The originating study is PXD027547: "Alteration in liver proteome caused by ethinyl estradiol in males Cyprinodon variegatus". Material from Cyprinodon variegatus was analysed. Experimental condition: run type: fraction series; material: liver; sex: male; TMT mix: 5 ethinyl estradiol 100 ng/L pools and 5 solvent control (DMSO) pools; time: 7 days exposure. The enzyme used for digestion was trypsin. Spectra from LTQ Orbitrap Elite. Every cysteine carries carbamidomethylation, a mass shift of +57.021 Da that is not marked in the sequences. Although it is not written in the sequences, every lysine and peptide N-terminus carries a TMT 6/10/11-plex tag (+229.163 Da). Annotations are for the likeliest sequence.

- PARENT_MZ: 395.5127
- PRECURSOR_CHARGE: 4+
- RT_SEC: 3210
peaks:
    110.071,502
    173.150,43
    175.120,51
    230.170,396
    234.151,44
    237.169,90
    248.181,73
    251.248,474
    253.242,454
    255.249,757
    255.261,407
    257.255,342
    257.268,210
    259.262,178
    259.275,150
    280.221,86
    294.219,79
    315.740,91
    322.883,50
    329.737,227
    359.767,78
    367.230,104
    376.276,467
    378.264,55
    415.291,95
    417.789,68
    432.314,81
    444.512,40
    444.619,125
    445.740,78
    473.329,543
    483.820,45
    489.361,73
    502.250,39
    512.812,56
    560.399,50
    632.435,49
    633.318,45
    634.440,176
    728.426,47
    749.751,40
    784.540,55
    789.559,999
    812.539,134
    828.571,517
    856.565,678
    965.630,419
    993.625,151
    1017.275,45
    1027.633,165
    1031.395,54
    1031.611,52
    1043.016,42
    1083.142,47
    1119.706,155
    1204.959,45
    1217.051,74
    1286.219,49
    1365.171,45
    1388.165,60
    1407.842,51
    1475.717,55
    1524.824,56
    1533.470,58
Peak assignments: 376.276 [y1], 473.329 [y2], 237.169 [y2^2], 294.219 [b1^2], 329.737 [b2^2], 378.264 [b3^2], 856.565 [b4], 993.625 [b5], 828.571 [a4], 965.630 [a5], 110.071 [imm H], 230.170 [cleaved tag]
Candidate peptides:
1. KAPTHLPK [confident, 99%]
Modified residues: only the fixed ones; Elemental formula: C65[13C]12H130N15[15N]3O16; Monoisotopic mass: 1578.0226 Da; Matched intensity: 37%; Cleavages seen: 7 of 7; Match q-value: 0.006; Protein match: phosphoenolpyruvate carboxykinase (GTP) (A0A3Q2FEZ2); Location: 512-519; Protein's organism: Cyprinodon variegatus; Observed mass: 1578.022 Da; Residues the ladder does not order: none